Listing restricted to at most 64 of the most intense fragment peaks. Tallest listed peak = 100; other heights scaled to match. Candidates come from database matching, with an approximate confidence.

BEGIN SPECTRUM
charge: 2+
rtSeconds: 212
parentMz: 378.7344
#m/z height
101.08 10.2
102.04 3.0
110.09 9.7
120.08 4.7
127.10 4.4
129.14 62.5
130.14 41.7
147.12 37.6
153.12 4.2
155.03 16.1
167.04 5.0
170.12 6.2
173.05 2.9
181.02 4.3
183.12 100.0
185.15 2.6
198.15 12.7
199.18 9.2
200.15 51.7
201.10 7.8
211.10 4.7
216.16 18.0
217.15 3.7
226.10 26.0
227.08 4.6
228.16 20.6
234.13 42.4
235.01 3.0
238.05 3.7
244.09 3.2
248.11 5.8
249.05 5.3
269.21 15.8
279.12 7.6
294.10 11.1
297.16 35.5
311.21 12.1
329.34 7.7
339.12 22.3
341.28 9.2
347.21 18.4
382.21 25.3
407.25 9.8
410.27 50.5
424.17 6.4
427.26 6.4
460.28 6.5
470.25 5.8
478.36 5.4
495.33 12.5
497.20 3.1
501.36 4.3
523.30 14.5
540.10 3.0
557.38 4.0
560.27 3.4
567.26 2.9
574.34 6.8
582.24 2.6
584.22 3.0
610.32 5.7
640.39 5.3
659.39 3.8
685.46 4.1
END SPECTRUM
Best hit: QAPLLSK
ID confidence: 40%
Close rivals: PKSPLSK (15%)
Measured neutral mass: 755.454 Da
Explained peaks (best match):
101.08: a1+
129.14: y1-H2O+
147.12: y1+
183.12: b2-NH3+
200.15: b2+
216.16: y2-H2O+
234.13: y2+
269.21: a3+
279.12: b3-H2O+
297.16: b3+
347.21: y3+
382.21: a4+
410.27: b4+
460.28: y4+
495.33: a5+
523.30: b5+
557.38: y5+
610.32: b6+

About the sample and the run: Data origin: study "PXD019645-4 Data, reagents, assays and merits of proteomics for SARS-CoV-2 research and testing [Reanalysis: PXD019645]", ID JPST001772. Protein digestion was performed with trypsin. Measurements were performed with Orbitrap Fusion Lumos as the instrument. Fragment m/z values are accurate only to about 0.5.